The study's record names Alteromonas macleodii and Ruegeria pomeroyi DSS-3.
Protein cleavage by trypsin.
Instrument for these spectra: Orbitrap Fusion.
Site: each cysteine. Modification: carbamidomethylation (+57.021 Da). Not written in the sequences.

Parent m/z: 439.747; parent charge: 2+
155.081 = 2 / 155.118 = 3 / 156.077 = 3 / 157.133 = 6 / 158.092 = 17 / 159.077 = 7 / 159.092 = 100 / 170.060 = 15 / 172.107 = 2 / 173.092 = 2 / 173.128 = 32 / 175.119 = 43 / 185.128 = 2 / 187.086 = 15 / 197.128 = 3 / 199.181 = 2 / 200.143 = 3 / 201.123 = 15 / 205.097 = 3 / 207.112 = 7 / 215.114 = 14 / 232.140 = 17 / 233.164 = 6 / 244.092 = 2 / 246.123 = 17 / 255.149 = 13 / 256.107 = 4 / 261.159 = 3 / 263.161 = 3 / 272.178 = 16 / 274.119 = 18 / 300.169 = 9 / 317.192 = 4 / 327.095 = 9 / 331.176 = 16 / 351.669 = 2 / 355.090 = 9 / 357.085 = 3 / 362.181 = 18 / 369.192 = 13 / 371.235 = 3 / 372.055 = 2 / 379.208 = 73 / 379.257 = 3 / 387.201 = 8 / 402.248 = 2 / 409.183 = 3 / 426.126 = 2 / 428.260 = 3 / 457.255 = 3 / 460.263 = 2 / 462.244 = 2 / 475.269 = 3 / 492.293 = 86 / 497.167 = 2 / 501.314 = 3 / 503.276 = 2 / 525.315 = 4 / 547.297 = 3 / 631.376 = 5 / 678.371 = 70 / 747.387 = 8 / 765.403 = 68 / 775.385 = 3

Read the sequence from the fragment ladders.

Precursor: m/z 439.747; charge: 2+; neutral mass: 877.479 Da.

y ions: C-terminus first, starting mass water plus a proton (19.018):
y1 175.119: +156.101 = R
y2 232.140: +57.021 = G
y3 379.208: +147.068 = F
y4 492.293: +113.085 = L/I
y5 678.371: +186.078 = W
y6 765.403: +87.032 = S
Gap between the last y ion and the whole peptide (MH+): 113.08 = L/I

The b series goes from the N-terminus, and its starting value is a proton (1.007):
b2 201.123: +200.116 = possibly L/I + S, or T + V
b3 387.201: +186.078 = W

We match the spectrum to LSWLFGR, calculated mass 877.481 Da. Telling L from I takes more than these masses.

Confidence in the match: very strong
Matched peaks: 159.092: imm. W | 492.293: y4 | 379.208: y3 | 678.371: y5 | 765.403: y6 | 175.119: y1 | 173.128: a2 | 362.181: y3-NH3 | 274.119: int SW | 246.123: int SW-CO | 232.140: y2 | 158.092: y1-NH3 | 331.176: y5-NH3++ | 201.123: b2 | 215.114: y2-NH3 | 369.192: b3-H2O | 300.169: int WL | 387.201: b3 | 747.387: y6-H2O | 233.164: int LF-CO | 256.107: int SW-H2O | 205.097: int FG | 475.269: y4-NH3 | 261.159: int LF